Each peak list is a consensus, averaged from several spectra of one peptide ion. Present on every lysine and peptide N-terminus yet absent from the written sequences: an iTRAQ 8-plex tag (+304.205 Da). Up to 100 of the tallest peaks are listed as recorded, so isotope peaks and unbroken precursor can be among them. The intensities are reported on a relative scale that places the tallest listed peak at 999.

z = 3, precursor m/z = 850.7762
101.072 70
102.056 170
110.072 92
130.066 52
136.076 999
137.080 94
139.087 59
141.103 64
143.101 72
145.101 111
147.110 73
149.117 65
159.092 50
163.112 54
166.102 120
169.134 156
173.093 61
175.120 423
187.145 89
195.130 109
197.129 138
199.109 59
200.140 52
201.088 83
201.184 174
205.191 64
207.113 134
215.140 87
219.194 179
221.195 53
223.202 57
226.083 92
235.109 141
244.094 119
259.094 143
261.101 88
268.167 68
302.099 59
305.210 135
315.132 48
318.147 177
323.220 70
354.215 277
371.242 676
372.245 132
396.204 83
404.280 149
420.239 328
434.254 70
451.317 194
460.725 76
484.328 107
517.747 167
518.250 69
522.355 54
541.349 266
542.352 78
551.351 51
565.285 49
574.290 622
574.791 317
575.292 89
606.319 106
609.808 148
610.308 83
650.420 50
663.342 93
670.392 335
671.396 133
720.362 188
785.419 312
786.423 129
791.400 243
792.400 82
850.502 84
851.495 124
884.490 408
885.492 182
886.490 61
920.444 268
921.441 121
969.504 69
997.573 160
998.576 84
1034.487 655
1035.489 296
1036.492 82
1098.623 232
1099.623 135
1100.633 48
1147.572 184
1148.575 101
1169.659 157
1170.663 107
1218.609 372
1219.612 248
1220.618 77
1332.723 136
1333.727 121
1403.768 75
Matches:
1) DWGGAENLAYATLVDEGIPVR	0.99
Mods: only the fixed ones; Monoisotopic mass: 2549.3069 Da; Cleavages seen: 19 of 20; Protein match: 2-oxoglutarate dehydrogenase E1 component (sucA, P0AFG3)
Peaks accounted for:
| m/z | ion |
|---|---|
| 102.056 | imm. E |
| 136.076 | imm. Y |
| 137.080 | imm. Y M+1 |
| 145.101 | int(AT-CO) |
| 159.092 | imm. W |
| 169.134 | int(PV-CO) |
| 173.093 | int(AT) |
| 175.120 | y1 |
| 187.145 | int(TL-CO) |
| 197.129 | int(PV) |
| 201.088 | int(AE) |
| 207.113 | int(AY-CO) |
| 215.140 | int(TL) |
| 226.083 | int(EN-H2O) |
| 235.109 | int(AY) |
| 244.094 | int(EN) |
| 268.167 | int(GIP) |
| 302.099 | int(DEG) |
| 305.210 | intact tag |
| 315.132 | int(AEN) |
| 354.215 | y3-NH3 |
| 371.242 | y3 |
| 372.245 | y3 M+1 |
| 420.239 | b1 |
| 484.328 | y4 |
| 541.349 | y5 |
| 542.352 | y5 M+1 |
| 606.319 | b2 |
| 663.342 | b3 |
| 670.392 | y6 |
| 671.396 | y6 M+1 |
| 720.362 | b4 |
| 785.419 | y7 |
| 786.423 | y7 M+1 |
| 791.400 | b5 |
| 792.400 | b5 M+1 |
| 884.490 | y8 |
| 885.492 | y8 M+1 |
| 886.490 | y8 M+2 |
| 920.444 | b6 |
| 921.441 | b6 M+1 |
| 997.573 | y9 |
| 998.576 | y9 M+1 |
| 1034.487 | b7 |
| 1035.489 | b7 M+1 |
| 1036.492 | b7 M+2 |
| 1098.623 | y10 |
| 1099.623 | y10 M+1 |
| 1100.633 | y10 M+2 |
| 1147.572 | b8 |
| 1148.575 | b8 M+1 |
| 1169.659 | y11 |
| 1170.663 | y11 M+1 |
| 1218.609 | b9 |
| 1219.612 | b9 M+1 |
| 1220.618 | b9 M+2 |
| 1332.723 | y12 |
| 1333.727 | y12 M+1 |
| 1403.768 | y13 |

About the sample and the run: Source species: Escherichia coli. Precursors were fragmented using HCD.